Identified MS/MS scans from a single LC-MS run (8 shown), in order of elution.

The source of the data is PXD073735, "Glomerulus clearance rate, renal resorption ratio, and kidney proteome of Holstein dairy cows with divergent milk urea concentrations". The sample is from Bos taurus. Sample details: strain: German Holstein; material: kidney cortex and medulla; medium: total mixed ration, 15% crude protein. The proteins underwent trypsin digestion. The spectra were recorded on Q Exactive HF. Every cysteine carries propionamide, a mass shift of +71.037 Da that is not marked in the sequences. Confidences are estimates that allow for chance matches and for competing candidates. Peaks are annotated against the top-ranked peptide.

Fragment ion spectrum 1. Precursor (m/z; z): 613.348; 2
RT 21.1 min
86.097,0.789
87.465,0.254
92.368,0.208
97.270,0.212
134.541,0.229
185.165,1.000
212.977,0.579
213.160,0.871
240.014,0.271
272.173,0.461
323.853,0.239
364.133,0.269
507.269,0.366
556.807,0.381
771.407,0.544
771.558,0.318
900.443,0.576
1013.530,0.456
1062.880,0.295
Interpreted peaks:
* 272.173 = y2
* 771.407 = y6
* 900.443 = y7
* 1013.530 = y8
* 507.269 = y8^2
* 556.807 = y9^2
* 213.160 = b2
* 185.165 = a2
* 86.097 = L/I immonium
Sequences that fit:
- LVIENQEKPR (confidence 99%)
Modified residues: none
Chemical formula: C53H92N16O17
Bonds covered: 5 of 9
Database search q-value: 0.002
Observed mass: 1224.681 Da

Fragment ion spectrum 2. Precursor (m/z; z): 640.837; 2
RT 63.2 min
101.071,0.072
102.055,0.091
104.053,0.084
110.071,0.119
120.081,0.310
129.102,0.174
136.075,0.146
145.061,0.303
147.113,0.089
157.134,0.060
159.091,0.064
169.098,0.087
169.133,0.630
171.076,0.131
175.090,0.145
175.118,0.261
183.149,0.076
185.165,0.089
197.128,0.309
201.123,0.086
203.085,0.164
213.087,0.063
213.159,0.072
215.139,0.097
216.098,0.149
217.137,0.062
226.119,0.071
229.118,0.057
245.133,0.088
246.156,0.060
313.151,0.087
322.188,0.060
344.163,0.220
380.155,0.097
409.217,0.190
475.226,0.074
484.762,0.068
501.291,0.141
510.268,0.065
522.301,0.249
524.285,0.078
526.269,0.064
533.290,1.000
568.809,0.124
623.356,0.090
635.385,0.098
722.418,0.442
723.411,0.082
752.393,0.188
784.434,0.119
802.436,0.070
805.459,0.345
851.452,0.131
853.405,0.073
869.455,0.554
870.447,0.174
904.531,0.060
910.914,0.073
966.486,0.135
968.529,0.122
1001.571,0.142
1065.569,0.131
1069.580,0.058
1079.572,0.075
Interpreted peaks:
* 175.118 = y1
* 322.188 = y2
* 409.217 = y3
* 522.301 = y4
* 635.385 = y5
* 722.418 = y6
* 869.455 = y7
* 968.529 = y8
* 484.762 = y8^2
* 1065.569 = y9
* 533.290 = y9^2
* 568.809 = y10^2
* 145.061 = b2
* 216.098 = b3
* 313.151 = b4
* 805.459 = y7-CH4SO
* 851.452 = y7-H2O
* 1001.571 = y9-CH4SO
* 501.291 = y9-CH4SO^2
* 524.285 = y9-H2O^2
* 169.098 = internal-AP
* 169.133 = internal-PV-CO
* 197.128 = internal-PV
* 201.123 = internal-SL
* 226.119 = internal-GAP
* 344.163 = internal-PVM[Oxidation]
* 104.053 = M immonium
* 120.081 = F immonium
Sequences that fit:
- SGAPVM[Oxidation]SLLSFR (confidence 99%)
Modified residues: oxidation on M6
Chemical formula: C56H93N15O17S
Bonds covered: 10 of 11
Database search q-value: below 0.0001
Observed mass: 1279.659 Da

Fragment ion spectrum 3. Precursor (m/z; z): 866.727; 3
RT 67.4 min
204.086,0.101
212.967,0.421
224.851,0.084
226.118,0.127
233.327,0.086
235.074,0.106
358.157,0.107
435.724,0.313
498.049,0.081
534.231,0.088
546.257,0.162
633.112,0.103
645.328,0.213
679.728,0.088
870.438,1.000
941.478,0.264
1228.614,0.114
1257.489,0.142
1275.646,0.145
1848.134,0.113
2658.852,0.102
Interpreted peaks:
* 546.257 = y5
* 645.328 = y6
* 870.438 = y8
* 435.724 = y8^2
* 941.478 = y9
* 1228.614 = y11
* 1257.489 = b11
* 226.118 = internal-PQ
* 235.074 = internal-SM[Oxidation]
Sequences that fit:
- YCVGDEVSM[Oxidation]ADLCLAPQVANADR (confidence 90%)
Modified residues: oxidation on M9
Chemical formula: C107H172N30O39S3
Bonds covered: 6 of 22
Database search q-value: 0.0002
Observed mass: 2597.159 Da

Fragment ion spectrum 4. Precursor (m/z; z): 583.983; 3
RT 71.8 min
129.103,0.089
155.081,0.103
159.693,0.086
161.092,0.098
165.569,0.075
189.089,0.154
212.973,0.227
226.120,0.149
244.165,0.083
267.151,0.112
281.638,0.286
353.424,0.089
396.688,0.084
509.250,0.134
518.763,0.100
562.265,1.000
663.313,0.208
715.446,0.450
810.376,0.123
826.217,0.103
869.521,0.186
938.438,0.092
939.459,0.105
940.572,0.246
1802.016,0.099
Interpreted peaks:
* 562.265 = y5
* 281.638 = y5^2
* 663.313 = y6
* 810.376 = y7
* 938.438 = y9
* 715.446 = b7
* 869.521 = b9
* 940.572 = b10
* 129.103 = y1-H2O
* 396.688 = y7-H2O^2
* 509.250 = y10-H2O^2
* 155.081 = internal-PG
* 226.120 = internal-PGA
Sequences that fit:
- KGVLFGLPGAFTPGCSK (confidence 90%)
Modified residues: only the fixed ones
Chemical formula: C81H128N20O21S
Bonds covered: 6 of 16
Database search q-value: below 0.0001
Observed mass: 1748.927 Da

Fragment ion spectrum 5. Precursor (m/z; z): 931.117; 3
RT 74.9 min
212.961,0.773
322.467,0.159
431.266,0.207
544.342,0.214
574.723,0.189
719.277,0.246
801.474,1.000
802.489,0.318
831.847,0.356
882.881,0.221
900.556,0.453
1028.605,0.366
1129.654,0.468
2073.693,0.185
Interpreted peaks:
* 431.266 = y4
* 544.342 = y5
* 801.474 = y8
* 900.556 = y9
* 1028.605 = y10
* 1129.654 = y11
* 831.847 = b14^2
Sequences that fit:
- ITNDAREDEM[Oxidation]EDNLTQVGSILGNLK (confidence 90%)
Modified residues: oxidation on M10
Chemical formula: C114H191N33O46S
Bonds covered: 6 of 24
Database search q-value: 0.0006
Observed mass: 2790.329 Da

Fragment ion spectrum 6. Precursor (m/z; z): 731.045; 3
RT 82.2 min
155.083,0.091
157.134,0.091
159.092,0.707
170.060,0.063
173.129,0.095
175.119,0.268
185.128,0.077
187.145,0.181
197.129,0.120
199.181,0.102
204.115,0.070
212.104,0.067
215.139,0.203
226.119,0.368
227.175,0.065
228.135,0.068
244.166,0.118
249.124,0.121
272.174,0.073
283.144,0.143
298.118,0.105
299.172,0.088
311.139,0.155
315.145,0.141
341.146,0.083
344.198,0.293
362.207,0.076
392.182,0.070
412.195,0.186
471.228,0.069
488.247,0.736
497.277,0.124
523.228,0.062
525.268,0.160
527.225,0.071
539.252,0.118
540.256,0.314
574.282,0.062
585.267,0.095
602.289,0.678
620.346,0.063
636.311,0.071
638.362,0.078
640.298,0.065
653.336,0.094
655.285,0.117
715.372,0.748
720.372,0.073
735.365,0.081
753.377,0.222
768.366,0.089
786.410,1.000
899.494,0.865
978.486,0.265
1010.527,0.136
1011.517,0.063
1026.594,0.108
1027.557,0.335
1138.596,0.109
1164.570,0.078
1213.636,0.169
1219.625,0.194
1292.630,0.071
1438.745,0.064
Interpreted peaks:
* 175.119 = y1
* 488.247 = y4
* 602.289 = y5
* 715.372 = y6
* 786.410 = y7
* 899.494 = y8
* 1027.557 = y9
* 1213.636 = y10
* 1438.745 = y12
* 215.139 = b2
* 362.207 = b3
* 525.268 = b4
* 753.377 = b6
* 978.486 = b8
* 1164.570 = b9
* 1292.630 = b10
* 585.267 = y5-NH3
* 1010.527 = y9-NH3
* 197.129 = b2-H2O
* 344.198 = b3-H2O
* 620.346 = b5-H2O
* 735.365 = b6-H2O
* 187.145 = a2
* 497.277 = a4
* 157.134 = internal-LA-CO
* 185.128 = internal-LA
* 212.104 = internal-NP
* 226.119 = internal-PQ
* 228.135 = internal-LN
* 249.124 = internal-TF
* 283.144 = internal-FY-CO
* 299.172 = internal-ALN
* 311.139 = internal-FY
* 315.145 = internal-QW
* 341.146 = internal-DPQ
* 392.182 = internal-YLD
* 412.195 = internal-PQW
* 527.225 = internal-DPQW
* 539.252 = internal-FYLD
* 540.256 = internal-PQWQ
* 653.336 = internal-PQWQL
* 159.092 = W immonium
Sequences that fit:
- LTFYLDPQWQLALNPSER (confidence 99%)
Modified residues: none
Chemical formula: C102H151N25O29
Bonds covered: 12 of 17
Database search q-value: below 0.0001
Observed mass: 2190.113 Da

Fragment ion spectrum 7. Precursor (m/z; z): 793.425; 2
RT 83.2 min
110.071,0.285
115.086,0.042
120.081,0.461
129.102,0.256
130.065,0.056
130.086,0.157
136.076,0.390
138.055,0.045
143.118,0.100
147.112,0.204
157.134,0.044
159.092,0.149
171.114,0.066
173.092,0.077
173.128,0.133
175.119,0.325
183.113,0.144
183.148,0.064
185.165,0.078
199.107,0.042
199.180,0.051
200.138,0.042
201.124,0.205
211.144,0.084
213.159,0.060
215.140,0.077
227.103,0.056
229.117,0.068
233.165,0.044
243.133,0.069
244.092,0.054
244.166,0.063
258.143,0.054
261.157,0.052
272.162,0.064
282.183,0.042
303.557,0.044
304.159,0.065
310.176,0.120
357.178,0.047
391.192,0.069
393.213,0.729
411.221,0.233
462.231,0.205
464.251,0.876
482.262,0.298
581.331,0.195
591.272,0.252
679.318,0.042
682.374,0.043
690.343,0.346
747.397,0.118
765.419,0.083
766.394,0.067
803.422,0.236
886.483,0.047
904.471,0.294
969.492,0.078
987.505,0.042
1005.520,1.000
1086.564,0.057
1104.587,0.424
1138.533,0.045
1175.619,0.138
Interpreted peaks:
* 175.119 = y1
* 304.159 = y2
* 391.192 = y3
* 462.231 = y4
* 591.272 = y5
* 690.343 = y6
* 803.422 = y7
* 904.471 = y8
* 1005.520 = y9
* 1104.587 = y10
* 1175.619 = y11
* 310.176 = b3
* 411.221 = b4
* 482.262 = b5
* 581.331 = b6
* 682.374 = b7
* 987.505 = y9-H2O
* 1086.564 = y10-H2O
* 393.213 = b4-H2O
* 464.251 = b5-H2O
* 765.419 = b8-H2O
* 766.394 = b8-NH3
* 183.113 = a2
* 282.183 = a3
* 143.118 = internal-AV-CO
* 171.114 = internal-AV
* 173.092 = internal-TA
* 173.128 = internal-VT-CO
* 185.165 = internal-LV-CO
* 201.124 = internal-VT
* 213.159 = internal-LV
* 215.140 = internal-TL
* 229.117 = internal-VE
* 272.162 = internal-VTA
Sequences that fit:
- [Gln->pyro-Glu]-QVVTAVTTLVEASER (confidence 99%)
Modified residues: cyclisation to pyroglutamate on the N-terminus
Chemical formula: C68H116N18O25
Bonds covered: 12 of 14
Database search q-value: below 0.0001
Observed mass: 1584.835 Da

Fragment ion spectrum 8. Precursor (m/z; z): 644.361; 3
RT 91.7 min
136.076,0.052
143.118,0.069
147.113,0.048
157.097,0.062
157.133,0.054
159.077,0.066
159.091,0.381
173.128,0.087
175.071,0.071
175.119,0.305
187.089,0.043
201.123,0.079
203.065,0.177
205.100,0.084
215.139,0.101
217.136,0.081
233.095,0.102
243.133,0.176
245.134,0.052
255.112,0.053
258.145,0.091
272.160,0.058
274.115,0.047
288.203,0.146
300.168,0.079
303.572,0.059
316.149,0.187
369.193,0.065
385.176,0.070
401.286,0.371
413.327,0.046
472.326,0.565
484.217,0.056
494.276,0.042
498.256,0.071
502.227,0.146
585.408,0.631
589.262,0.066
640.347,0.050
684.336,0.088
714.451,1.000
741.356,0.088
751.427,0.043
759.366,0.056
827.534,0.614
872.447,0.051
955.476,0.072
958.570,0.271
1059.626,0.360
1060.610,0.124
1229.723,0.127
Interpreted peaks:
* 175.119 = y1
* 288.203 = y2
* 401.286 = y3
* 472.326 = y4
* 585.408 = y5
* 714.451 = y6
* 827.534 = y7
* 958.570 = y8
* 1059.626 = y9
* 1229.723 = y11
* 203.065 = b2
* 316.149 = b3
* 502.227 = b4
* 589.262 = b5
* 759.366 = b7
* 872.447 = b8
* 484.217 = b4-H2O
* 684.336 = b6-H2O
* 741.356 = b7-H2O
* 955.476 = b9-H2O
* 175.071 = a2
* 173.128 = internal-SL-CO
* 201.123 = internal-SL
* 205.100 = internal-TM-CO
* 215.139 = internal-IT
* 233.095 = internal-TM
* 243.133 = internal-IE
* 258.145 = internal-SLG
* 272.160 = internal-GIT
* 300.168 = internal-IW
* 159.091 = W immonium
Sequences that fit:
- SDIWSLGITMIELAILR (confidence 99%)
Modified residues: none
Chemical formula: C88H147N21O25S
Bonds covered: 15 of 16
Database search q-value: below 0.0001
Observed mass: 1930.061 Da